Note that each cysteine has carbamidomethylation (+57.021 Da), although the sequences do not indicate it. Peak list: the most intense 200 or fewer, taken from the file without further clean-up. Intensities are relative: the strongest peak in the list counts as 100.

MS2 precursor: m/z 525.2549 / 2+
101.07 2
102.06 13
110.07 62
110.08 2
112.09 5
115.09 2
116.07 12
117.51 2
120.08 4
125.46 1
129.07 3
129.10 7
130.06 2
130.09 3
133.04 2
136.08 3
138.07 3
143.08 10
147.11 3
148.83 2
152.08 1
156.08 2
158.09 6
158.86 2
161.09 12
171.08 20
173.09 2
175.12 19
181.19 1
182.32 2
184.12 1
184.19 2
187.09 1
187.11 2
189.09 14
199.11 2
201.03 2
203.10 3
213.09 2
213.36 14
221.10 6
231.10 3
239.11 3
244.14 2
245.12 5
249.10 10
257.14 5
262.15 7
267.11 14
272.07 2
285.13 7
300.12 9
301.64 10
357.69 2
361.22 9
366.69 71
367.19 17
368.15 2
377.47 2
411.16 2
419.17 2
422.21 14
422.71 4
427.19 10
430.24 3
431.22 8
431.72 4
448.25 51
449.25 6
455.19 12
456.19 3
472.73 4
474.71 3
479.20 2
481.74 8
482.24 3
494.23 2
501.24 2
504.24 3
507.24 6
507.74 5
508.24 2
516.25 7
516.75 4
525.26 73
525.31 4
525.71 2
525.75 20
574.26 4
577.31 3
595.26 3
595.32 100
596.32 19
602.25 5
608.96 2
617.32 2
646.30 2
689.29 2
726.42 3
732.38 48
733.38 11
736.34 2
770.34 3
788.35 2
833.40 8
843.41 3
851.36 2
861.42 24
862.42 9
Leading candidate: STEHFSVSR [99%]
Chemical formula: C44H68N14O16; Monoisotopic mass: 1048.4938 Da; Error: +1.4 ppm; Intensity explained: 82%; Bonds covered: 8 of 8; Precursor neutral mass: 1048.495 Da
Peak identities: 102.06 [immonium E], 110.07 [immonium H], 112.09 [immonium R-NH3], 120.08 [immonium F], 158.09 [y1-NH3+], 161.09 [a2+], 171.08 [b2-H2O+], 175.12 [y1+], 187.11 [int(SV)], 189.09 [b2+], 203.10 [int(TE-CO)], 213.09 [int(TE-H2O)], 231.10 [int(TE)], 239.11 [int(EH-CO)], 244.14 [y2-H2O+], 245.12 [y2-NH3+], 249.10 [int(EH-H2O)], 257.14 [int(HF-CO)], 262.15 [y2+], 267.11 [int(EH)], 285.13 [int(HF)], 300.12 [b3-H2O+], 357.69 [y6-H2O++], 361.22 [y3+], 366.69 [y6++], 367.19 [y6++ isotope], 368.15 [int(TEH)], 422.21 [y7-H2O++], 422.71 [y7-H2O++ isotope], 427.19 [a4+], 430.24 [y4-H2O+], 431.22 [y7++], 431.72 [y7++ isotope], 448.25 [y4+], 449.25 [y4+ isotope], 455.19 [b4+], 456.19 [b4+ isotope], 472.73 [y8-H2O++], 481.74 [y8++], 482.24 [y8++ isotope], 516.25 [precursor-H2O++], 516.75 [precursor-H2O++ isotope], 525.26 [precursor++], 525.75 [precursor++ isotope], 574.26 [a5+], 577.31 [y5-H2O+], 595.32 [y5+], 596.32 [y5+ isotope], 602.25 [b5+], 689.29 [b6+], 732.38 [y6+], 733.38 [y6+ isotope], 770.34 [b7-H2O+], 788.35 [b7+], 843.41 [y7-H2O+], 861.42 [y7+], 862.42 [y7+ isotope]

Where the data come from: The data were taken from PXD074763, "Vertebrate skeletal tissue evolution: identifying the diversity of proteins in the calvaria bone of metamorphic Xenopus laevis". Sample: Xenopus laevis. Experimental condition: material: calvaria bone (frontoparietal); time: stage NF60 (metamorphic tadpole). Enzyme: trypsin. Note that the data were acquired on Q Exactive HF-X with HCD fragmentation.